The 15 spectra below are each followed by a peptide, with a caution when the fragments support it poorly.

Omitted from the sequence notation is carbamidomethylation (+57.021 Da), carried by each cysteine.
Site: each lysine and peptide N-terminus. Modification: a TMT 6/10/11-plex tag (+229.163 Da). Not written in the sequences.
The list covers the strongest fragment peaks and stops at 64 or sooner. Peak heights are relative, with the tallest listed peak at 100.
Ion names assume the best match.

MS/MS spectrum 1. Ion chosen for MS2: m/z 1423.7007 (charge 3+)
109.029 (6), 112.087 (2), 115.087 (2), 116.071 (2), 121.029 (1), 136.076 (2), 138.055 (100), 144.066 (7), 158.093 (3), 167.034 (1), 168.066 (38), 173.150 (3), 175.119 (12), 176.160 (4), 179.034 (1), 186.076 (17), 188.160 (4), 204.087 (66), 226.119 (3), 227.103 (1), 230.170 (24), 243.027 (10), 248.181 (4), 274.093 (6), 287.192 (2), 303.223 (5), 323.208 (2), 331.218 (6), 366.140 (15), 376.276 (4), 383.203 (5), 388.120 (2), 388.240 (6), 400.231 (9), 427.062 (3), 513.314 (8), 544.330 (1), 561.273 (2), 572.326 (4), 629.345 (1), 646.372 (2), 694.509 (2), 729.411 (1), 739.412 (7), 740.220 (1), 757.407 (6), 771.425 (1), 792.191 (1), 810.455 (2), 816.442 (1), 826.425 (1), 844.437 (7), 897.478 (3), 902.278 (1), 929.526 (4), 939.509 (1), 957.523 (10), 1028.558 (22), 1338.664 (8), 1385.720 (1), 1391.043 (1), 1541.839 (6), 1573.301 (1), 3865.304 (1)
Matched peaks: none
Candidate: not identified

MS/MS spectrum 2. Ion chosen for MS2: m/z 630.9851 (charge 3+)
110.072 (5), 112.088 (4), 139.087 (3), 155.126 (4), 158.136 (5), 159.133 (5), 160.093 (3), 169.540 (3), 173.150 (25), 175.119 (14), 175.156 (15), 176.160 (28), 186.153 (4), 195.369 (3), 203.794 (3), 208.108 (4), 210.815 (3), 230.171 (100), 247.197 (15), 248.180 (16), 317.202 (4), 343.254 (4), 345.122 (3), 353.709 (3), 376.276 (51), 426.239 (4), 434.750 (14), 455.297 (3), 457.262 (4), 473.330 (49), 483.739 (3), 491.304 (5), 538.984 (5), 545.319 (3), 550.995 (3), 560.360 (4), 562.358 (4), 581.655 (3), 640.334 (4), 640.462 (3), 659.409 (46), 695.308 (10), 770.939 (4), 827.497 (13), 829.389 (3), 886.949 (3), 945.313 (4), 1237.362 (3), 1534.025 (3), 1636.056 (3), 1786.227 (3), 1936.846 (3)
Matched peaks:
376.276 y1+ +K
562.358 y2+ +W
659.409 y3+ +P
827.497 y5+ +PA
317.202 b1+ +S
455.297 b2-H2O+
483.739 b6-H3PO4++
112.088 imm R-NH3
230.171 tag ion
Candidate: SRS(ph)RTS(ph)PAPWK
Estimated probability: 45%
Close rivals: SRSRT(ph)S(ph)PAPWK (40%); S(ph)RSRTS(ph)PAPWK (10%)
The doubt is over which residue is modified.

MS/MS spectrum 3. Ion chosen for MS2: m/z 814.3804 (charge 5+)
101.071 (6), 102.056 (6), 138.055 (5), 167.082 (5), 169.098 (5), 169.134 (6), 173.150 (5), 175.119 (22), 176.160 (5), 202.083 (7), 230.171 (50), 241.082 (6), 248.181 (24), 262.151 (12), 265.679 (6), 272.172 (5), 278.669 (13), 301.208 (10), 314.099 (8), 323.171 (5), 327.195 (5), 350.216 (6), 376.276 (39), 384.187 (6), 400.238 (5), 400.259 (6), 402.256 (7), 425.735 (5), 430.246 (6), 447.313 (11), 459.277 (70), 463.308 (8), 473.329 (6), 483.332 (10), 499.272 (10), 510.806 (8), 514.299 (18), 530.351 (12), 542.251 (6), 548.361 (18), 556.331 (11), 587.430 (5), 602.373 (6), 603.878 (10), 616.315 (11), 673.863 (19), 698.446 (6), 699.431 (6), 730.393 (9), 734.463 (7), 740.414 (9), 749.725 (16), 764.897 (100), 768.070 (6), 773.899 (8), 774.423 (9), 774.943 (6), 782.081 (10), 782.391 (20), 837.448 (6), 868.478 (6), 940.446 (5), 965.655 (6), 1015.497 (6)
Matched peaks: none
Candidate: unassigned

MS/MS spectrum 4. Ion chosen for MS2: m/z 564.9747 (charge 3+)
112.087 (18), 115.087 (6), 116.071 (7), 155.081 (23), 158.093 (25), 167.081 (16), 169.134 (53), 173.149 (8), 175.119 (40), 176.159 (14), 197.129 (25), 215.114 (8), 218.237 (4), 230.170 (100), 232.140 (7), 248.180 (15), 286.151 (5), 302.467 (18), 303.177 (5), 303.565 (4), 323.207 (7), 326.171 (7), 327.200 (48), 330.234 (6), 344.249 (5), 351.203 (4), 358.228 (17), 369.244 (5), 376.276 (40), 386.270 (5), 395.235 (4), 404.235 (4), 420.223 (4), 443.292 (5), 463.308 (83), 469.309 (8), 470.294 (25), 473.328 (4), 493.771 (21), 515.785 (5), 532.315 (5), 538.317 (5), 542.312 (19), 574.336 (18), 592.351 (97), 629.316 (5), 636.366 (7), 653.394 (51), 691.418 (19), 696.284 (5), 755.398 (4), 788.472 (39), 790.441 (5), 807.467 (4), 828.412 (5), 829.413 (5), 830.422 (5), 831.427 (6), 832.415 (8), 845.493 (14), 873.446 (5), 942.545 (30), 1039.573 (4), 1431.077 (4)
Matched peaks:
376.276 y1+ +K
463.308 y2+ +S
592.351 y3+ +E
691.418 y4+ +V
788.472 y5+ +P
845.493 y6+ +G
942.545 y7+ +P
386.270 b1+ +R
574.336 y3-H2O+
469.309 b2-H2O+
470.294 b2-NH3+
653.394 b4-H3PO4+
327.200 b4-H3PO4++
807.467 b6-H3PO4+
404.235 b6-H3PO4++
532.315 precursor-H3PO4+++
155.081 int. PG
169.134 int. PV-CO
197.129 int. PV
326.171 int. PVE
351.203 int. PGPV
112.087 imm R-NH3
230.170 tag ion
Candidate: RTPS(ph)PGPVESK
Estimated probability: 98%
Elemental formula: C65[13C]8H124N17[15N]2O24P
Precursor error: +0.6 ppm
Matched intensity: 67%

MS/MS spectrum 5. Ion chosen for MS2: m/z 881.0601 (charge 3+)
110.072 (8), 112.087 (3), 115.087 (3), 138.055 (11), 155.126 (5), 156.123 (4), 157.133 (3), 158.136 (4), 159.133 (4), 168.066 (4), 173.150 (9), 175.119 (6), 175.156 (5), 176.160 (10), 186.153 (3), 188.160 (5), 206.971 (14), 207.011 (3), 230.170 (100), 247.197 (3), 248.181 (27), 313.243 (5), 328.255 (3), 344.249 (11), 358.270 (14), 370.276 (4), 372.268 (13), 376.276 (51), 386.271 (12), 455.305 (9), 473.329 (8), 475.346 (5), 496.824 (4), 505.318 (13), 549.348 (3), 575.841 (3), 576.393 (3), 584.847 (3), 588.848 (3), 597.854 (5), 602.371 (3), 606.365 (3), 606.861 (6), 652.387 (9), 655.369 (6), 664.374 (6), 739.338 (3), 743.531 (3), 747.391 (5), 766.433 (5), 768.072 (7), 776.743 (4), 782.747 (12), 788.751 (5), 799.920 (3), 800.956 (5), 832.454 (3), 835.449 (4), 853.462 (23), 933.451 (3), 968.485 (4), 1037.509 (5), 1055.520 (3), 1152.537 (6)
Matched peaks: none
Candidate: no reliable match

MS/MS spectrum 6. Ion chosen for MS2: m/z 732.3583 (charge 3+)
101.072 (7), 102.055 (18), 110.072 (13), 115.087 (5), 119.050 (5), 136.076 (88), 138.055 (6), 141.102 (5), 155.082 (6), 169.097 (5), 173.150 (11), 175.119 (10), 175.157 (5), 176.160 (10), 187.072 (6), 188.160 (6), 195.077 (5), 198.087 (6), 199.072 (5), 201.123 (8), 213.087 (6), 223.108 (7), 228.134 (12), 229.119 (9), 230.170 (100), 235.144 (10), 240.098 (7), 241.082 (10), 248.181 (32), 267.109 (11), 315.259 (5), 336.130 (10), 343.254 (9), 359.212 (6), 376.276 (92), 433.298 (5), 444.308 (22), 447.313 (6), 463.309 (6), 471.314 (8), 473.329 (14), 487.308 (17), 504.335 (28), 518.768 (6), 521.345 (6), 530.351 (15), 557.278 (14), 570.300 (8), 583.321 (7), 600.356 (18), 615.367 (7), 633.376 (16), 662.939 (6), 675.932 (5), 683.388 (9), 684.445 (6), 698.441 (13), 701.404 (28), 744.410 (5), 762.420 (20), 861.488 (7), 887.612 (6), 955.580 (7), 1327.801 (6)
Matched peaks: none
Candidate: not identified

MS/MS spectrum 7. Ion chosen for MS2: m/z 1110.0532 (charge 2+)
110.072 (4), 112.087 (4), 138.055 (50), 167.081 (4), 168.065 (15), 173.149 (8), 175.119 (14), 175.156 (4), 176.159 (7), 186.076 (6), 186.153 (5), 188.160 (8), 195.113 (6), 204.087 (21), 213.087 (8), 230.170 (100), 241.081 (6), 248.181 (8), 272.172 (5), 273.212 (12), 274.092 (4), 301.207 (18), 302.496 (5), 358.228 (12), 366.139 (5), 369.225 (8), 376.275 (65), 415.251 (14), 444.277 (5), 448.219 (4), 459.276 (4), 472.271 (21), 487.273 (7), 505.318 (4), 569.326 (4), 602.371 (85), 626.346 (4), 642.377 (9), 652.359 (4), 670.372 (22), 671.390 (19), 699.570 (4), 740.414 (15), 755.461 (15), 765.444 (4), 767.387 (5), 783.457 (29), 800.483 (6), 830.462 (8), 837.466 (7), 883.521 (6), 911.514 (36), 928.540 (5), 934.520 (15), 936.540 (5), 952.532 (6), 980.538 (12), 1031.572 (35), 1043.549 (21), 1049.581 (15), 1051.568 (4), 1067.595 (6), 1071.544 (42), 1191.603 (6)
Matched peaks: none
Candidate: unassigned

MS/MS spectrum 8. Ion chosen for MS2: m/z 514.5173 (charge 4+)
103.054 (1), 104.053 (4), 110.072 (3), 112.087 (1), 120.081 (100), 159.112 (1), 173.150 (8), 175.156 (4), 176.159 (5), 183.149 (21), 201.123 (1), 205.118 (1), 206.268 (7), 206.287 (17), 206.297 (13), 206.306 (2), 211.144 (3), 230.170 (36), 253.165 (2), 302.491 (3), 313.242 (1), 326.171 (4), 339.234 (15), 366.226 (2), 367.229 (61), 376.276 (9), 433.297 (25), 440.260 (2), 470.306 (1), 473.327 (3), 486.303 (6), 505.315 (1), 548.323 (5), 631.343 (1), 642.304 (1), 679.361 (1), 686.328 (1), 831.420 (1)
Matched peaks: none
Candidate: not identified

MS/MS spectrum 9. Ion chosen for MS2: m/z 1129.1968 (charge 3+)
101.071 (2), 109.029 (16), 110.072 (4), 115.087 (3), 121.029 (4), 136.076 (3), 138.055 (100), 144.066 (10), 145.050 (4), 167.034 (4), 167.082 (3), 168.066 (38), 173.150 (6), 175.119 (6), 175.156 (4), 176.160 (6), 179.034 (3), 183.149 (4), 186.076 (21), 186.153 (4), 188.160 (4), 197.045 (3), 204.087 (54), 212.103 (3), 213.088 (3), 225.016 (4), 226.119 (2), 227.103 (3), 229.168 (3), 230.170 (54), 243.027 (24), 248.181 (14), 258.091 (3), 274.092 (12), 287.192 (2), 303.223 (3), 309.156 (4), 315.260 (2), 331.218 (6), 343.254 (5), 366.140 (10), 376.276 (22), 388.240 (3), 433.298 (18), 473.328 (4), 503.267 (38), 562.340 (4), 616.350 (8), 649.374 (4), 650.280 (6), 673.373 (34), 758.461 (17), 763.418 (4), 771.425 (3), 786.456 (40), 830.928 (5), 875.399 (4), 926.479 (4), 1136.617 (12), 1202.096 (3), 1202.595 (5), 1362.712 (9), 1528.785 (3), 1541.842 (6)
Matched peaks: none
Candidate: unknown

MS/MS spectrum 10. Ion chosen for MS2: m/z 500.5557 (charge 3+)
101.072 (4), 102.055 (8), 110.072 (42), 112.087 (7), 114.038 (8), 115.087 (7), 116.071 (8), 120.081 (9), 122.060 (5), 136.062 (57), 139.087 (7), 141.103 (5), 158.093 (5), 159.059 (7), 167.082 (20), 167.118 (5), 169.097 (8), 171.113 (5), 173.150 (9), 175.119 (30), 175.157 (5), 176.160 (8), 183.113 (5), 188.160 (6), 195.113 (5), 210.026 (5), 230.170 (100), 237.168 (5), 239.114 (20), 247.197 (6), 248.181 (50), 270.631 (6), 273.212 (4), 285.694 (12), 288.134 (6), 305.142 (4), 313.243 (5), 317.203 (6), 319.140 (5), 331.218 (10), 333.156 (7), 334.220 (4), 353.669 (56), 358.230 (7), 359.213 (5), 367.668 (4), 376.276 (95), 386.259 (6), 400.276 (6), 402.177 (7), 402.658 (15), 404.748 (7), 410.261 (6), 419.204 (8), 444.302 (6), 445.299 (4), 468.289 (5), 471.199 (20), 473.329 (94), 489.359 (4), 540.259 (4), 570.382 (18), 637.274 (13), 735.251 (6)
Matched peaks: none
Candidate: no confident match

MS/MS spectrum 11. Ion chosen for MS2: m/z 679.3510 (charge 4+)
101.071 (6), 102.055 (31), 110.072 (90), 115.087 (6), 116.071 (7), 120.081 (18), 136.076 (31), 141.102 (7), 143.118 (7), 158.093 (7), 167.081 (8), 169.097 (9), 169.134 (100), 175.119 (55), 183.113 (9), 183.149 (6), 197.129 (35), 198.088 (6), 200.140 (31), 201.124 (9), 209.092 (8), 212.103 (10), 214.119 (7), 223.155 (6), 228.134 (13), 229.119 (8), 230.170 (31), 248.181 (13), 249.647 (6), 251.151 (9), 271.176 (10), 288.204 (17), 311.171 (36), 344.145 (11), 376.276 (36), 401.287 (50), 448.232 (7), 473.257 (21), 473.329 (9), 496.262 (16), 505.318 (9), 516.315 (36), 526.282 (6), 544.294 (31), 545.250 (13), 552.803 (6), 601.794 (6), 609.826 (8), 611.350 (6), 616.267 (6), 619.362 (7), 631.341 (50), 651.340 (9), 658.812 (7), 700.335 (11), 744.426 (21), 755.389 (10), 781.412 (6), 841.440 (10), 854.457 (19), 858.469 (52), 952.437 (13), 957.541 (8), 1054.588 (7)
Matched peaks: none
Candidate: unassigned

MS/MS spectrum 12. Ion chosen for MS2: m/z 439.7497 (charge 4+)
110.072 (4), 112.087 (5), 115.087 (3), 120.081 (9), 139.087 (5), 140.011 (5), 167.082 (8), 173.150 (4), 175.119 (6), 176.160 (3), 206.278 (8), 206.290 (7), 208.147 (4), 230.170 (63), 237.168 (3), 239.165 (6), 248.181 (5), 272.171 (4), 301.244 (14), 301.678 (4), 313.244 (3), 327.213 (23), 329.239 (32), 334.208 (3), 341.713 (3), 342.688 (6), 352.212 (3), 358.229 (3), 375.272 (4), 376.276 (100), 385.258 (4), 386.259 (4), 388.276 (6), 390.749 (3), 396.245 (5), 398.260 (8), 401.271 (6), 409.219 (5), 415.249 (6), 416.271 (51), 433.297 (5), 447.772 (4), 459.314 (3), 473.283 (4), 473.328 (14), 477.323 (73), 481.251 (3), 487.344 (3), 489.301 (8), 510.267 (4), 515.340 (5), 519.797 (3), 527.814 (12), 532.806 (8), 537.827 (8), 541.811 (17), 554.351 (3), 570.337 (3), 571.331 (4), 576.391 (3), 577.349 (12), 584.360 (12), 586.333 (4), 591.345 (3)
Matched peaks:
376.276 y1+ +K
477.323 y2+ +T
239.165 y2++
576.391 y3+ +V
489.301 y7++
537.827 y8++ +P
329.239 b1+ +V
416.271 b2+ +S
515.340 b3+ +V
459.314 y2-H2O+
398.260 b2-H2O+
584.360 b4-H3PO4+
447.772 b7-H3PO4++
541.811 b9-H3PO4++
591.345 b10-H3PO4++
301.244 a1+
388.276 a2+
487.344 a3+
112.087 imm R-NH3
230.170 tag ion
Candidate: VSVS(ph)PGRTSVTK
Estimated probability: 98%
Elemental formula: C67[13C]8H133N18[15N]2O25P
Precursor error: -0.0 ppm
Matched intensity: 64%

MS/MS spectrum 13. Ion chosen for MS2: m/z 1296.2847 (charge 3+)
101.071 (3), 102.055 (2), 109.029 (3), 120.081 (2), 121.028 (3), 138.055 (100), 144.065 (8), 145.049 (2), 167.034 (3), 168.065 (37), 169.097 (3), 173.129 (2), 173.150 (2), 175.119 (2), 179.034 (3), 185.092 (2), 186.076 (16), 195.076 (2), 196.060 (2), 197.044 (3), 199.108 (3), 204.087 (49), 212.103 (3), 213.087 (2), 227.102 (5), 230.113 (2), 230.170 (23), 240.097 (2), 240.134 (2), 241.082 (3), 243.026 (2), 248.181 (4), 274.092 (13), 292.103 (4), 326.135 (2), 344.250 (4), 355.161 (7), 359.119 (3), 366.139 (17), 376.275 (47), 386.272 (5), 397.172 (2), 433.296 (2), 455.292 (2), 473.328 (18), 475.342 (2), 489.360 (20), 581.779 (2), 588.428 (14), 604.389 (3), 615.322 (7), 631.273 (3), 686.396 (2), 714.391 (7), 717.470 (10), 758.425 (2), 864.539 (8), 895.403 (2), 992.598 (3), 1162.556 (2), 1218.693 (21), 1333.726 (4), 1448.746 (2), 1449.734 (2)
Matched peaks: none
Candidate: unknown

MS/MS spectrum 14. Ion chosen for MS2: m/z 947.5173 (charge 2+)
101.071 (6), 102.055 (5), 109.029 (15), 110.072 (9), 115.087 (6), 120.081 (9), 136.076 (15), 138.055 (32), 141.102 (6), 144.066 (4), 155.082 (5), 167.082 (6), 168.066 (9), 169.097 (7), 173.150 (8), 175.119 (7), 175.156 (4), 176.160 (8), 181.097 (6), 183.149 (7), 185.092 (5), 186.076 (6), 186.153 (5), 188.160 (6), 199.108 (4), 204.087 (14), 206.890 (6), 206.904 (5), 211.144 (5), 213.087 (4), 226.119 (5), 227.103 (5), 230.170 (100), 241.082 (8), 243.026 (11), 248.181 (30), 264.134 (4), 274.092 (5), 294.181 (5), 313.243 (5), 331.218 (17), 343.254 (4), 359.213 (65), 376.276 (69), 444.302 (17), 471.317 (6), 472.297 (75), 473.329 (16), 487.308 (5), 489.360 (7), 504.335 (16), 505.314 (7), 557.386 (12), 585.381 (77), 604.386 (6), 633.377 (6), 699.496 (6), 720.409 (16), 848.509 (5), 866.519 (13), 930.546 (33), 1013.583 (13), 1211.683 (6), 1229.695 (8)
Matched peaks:
376.276 y1+ +K
504.335 y2+ +Q
633.377 y3+ +E
720.409 y4+ +S
930.546 y6+ +PI
359.213 b1+ +E
472.297 b2+ +I
585.381 b3+ +L
487.308 y2-NH3+
1013.583 y7-H3PO4+
1211.683 y9-H3PO4+
866.519 b6-H3PO4+
331.218 a1+
444.302 a2+
557.386 a3+
181.097 int. PT-H2O
183.149 int. LP-CO
199.108 int. PT
211.144 int. LP
101.071 imm Q
102.055 imm E
230.170 tag ion
Candidate: EILPTT(ph)PISEQK
Estimated probability: 95%
Elemental formula: C76[13C]8H143N16[15N]2O28P
Precursor error: -3.5 ppm
Matched intensity: 63%

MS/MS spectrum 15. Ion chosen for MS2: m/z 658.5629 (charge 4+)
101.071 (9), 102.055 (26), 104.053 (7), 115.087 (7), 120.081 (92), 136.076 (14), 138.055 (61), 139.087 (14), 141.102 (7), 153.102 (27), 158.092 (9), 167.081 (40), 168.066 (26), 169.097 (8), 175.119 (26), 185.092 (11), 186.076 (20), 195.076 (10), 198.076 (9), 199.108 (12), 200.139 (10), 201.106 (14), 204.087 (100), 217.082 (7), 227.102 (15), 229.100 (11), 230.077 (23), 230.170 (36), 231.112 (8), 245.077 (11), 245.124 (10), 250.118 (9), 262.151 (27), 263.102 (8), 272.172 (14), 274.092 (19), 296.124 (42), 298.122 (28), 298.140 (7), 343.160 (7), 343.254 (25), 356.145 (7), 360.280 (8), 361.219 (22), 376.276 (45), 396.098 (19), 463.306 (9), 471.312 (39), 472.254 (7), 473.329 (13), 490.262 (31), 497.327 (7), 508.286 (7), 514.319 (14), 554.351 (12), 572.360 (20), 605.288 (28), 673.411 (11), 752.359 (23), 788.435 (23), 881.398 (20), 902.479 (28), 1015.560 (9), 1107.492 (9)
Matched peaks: none
Candidate: no peptide assigned

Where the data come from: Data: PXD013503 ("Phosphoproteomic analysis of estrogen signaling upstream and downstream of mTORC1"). Taxonomy: Homo sapiens. Mass spectrometer: Q Exactive.